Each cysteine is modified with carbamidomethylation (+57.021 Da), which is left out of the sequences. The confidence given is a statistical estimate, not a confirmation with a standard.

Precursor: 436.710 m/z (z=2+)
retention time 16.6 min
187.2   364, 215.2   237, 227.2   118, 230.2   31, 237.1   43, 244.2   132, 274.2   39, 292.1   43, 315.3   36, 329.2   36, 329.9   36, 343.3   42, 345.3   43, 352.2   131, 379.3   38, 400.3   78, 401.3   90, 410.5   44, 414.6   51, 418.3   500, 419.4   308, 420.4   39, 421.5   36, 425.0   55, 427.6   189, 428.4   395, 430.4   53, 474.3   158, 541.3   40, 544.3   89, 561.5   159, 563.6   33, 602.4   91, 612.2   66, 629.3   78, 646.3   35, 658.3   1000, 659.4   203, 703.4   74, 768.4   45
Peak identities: 187.2 is a2, 215.2 is b2, 227.2 is y2-NH3, 244.2 is y2, 315.3 is y3, 329.2 is b3, 379.3 is y7 2+, 427.6 is precursor-H2O 2+, 541.3 is b5-NH3, 544.3 is y5, 612.2 is b6-NH3, 629.3 is b6, 658.3 is y6, 659.4 is y6 isotope
Proposed peptide: DVNDNAPK, 0.99
Mods: none; Molecular formula: C35H57N11O15; Calculated monoisotopic mass: 871.4036 Da; Bond coverage: 5 of 7; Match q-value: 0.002; Protein: Cadherin-11 (CDH11, P55287)

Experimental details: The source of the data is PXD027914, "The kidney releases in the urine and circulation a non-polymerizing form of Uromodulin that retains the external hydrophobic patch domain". The sample was sourced from Homo sapiens. The sample: method: Orbitrap Fusion Lumos, chymotrypsin digest, CID. Digestion: chymotrypsin. Fragmented using CID. The fragment scans are low resolution (about ±0.5 m/z).